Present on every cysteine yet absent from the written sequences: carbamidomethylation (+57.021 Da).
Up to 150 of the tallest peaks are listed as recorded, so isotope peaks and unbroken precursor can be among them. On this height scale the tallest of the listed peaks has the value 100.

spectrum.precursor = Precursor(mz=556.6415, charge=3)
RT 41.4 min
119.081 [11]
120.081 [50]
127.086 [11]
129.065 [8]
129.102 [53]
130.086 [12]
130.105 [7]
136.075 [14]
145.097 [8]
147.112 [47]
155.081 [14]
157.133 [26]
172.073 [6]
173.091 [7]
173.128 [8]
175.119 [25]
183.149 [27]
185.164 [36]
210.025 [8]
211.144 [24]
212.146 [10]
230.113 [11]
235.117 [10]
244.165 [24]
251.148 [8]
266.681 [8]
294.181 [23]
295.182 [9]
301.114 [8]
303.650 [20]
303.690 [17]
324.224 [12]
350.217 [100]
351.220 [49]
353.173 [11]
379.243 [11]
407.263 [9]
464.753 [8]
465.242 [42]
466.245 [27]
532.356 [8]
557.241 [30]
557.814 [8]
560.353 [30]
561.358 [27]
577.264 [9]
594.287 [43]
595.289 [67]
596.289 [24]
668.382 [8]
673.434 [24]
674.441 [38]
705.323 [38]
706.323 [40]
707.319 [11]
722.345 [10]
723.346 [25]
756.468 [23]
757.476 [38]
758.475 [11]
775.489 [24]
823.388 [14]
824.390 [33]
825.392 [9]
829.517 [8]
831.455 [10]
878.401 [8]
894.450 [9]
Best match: VLHPLLTATQEGNFK, high
Elemental formula: C76H122N20O22
Error: -0.9 ppm
Explained intensity: 55%
Bonds covered: 9 of 14
Precursor neutral mass: 1666.903 Da
What each peak is:
147.11	y1
294.18	y2
465.24	y4
594.29	y5
722.35	y6
823.39	y7
350.22	b3
560.35	b5
673.43	b6
129.10	y1-18
130.09	y1-17
577.26	y5-17
705.32	y6-17
756.47	b7-18
185.16	a2
532.36	a5
145.10	internal TA-28
155.08	internal TA-18
172.07	internal GN
173.09	internal TA
183.15	internal PL-28
211.14	internal PL
230.11	internal TQ
235.12	internal HP
251.15	internal LH
301.11	internal EGN
324.22	internal PLL
120.08	imm F
130.11	y1-18 iso1
295.18	y2 iso1
351.22	b3 iso1
466.25	y4 iso1

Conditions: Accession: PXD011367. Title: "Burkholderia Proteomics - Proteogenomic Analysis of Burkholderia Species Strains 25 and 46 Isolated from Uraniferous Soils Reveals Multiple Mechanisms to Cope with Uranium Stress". The sample was taken from Burkholderia sp. H5.7(2011). Sample conditions: strain: SRS-46; genome: SAMN08567954; material: cells; treatment: untreated (no uranium); dose: 0 µM uranium; time: 1 day; medium: 4 M medium with 0.04% yeast extract. Proteins were digested with trypsin. Acquired on Q Exactive.